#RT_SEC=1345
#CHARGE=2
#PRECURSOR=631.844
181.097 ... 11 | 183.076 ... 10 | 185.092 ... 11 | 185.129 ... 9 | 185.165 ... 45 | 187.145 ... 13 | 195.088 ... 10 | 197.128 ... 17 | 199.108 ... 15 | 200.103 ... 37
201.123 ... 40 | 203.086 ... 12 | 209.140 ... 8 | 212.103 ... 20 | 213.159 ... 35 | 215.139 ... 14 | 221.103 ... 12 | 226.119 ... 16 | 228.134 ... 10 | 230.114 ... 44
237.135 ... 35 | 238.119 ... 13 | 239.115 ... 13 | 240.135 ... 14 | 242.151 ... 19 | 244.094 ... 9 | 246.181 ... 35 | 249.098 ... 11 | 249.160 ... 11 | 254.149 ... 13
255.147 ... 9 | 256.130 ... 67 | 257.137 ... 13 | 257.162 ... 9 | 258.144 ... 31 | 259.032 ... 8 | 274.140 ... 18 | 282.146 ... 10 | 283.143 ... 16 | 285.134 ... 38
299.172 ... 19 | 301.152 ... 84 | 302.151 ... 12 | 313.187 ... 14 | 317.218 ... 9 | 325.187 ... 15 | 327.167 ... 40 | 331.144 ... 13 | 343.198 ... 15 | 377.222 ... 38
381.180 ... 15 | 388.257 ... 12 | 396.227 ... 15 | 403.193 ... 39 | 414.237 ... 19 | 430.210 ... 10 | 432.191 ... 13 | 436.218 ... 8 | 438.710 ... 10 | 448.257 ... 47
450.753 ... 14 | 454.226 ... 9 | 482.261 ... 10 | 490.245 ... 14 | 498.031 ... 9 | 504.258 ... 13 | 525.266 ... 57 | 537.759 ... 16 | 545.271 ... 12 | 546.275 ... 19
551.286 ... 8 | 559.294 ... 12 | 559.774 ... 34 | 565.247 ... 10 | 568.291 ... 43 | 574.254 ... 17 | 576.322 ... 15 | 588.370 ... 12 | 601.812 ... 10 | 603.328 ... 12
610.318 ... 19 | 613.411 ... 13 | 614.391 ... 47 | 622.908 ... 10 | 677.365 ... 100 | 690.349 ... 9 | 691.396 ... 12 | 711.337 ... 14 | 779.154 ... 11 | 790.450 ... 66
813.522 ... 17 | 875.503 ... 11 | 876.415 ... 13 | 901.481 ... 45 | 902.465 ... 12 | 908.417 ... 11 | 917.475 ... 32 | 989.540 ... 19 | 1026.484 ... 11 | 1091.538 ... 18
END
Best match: TATAQLTQAMVK
Match probability: 99%
Modifications: none
Calculated mass: 1261.6700 Da
Matched intensity: 34%
Neutral mass: 1261.673 Da
Peptide ends: one end was not made by the enzyme
Fragment matches: y2 = 246.181 | y3 = 377.222 | y4 = 448.257 | y5 = 576.322 | y6 = 677.365 | y7 = 790.450 | y9 = 989.540 | b3 = 274.140 | y5-NH3 = 559.294 | y8-NH3 = 901.481 | y8-H2O²⁺ = 450.753 | b3-H2O = 256.130 | b4-H2O = 327.167 | int. TAQ = 301.152 | int. AMV = 302.151 | int. AQL = 313.187 | int. QLT-H2O = 325.187 | int. QAM = 331.144 | int. QLT = 343.198 | int. TAQL = 414.237 | int. QAMV = 430.210 | int. TQAM = 432.191

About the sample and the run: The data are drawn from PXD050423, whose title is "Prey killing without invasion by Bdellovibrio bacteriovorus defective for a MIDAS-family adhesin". Sample conditions: organism: Escherichia coli prey with Bdellovibrio bacteriovorus predator; strain: B. bacteriovorus HD100 Δbd0875 on E. coli S17-1; material: empty bdelloplasts enriched by Percoll gradient; genotype: predator deletion of bd0875 (MIDAS adhesin). Protease for the digest: trypsin. For these measurements the instrument was Q Exactive and fragmentation was done by HCD.